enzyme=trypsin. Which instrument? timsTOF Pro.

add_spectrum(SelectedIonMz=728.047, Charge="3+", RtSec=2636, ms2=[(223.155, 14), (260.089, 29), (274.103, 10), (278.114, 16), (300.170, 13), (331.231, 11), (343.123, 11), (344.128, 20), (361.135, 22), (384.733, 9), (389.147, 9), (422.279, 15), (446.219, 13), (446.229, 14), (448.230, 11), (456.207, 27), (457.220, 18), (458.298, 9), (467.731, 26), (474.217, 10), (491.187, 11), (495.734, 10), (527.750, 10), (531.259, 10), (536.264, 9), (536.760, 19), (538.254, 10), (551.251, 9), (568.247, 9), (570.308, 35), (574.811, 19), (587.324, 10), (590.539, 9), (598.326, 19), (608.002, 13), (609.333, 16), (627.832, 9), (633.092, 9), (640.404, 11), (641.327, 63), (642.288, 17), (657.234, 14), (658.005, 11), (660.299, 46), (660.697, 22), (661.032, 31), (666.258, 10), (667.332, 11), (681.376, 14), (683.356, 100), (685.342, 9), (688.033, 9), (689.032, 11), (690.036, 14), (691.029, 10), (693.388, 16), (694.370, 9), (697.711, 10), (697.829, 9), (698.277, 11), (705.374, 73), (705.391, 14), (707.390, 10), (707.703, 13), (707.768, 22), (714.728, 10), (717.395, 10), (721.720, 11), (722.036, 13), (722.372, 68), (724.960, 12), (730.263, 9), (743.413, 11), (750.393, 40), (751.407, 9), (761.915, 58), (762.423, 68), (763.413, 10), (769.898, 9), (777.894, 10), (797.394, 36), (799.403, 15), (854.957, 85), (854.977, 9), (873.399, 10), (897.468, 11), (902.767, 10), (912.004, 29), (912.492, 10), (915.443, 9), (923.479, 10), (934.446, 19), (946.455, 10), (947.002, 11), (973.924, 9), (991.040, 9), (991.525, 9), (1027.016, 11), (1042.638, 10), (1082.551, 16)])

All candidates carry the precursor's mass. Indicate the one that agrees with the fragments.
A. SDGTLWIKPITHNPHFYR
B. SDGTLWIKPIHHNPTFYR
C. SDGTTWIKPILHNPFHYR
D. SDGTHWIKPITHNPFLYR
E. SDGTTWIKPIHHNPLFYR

Choice B (SDGTLWIKPIHHNPTFYR).

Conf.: 99%
Ions assigned: 260.09 (b3), 274.10 (internal DGT), 300.17 (internal LW), 343.12 (b4-H2O), 361.14 (b4), 456.21 (b5-H2O), 467.73 (y7²⁺), 474.22 (b5), 527.75 (y8-NH3²⁺), 536.26 (y8²⁺), 641.33 (y10²⁺), 642.29 (b6-H2O), 660.30 (b6), 683.36 (y5), 705.37 (y11²⁺), 722.04 (precursor-H2O³⁺), 722.37 (precursor-NH3³⁺), 750.39 (b13²⁺), 761.92 (y12²⁺), 762.42 (y12²⁺ iso1), 797.39 (y6), 854.96 (y13²⁺), 934.45 (y7)